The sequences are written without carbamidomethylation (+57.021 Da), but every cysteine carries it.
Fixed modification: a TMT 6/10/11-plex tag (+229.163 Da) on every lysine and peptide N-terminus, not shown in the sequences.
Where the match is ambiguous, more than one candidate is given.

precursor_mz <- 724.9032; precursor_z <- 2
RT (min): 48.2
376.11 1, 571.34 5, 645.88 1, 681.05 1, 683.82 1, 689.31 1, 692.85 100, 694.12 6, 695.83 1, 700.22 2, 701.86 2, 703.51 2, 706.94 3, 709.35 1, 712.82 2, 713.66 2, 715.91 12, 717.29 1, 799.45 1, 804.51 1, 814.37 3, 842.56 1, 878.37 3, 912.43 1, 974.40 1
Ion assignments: 878.37 (y(7)) | 571.34 (b(3)) | 799.45 (b(5)) | 715.91 (precursor-H2O^2)
First choice: LLDEVIQSM[Oxidation]R (90%)
Theoretical neutral mass: 1447.7908 Da
Intensity explained: 13%
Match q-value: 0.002
From protein: Exosome complex component RRP43 (Exosc8, Q9D753)
Organism: Mus musculus
Neutral mass: 1447.792 Da

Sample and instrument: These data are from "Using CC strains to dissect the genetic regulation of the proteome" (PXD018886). Origin (species): Mus musculus. Enzyme: trypsin. Acquisition: CID on Orbitrap Fusion Lumos. MS2 resolution: low (0.5 m/z tolerance).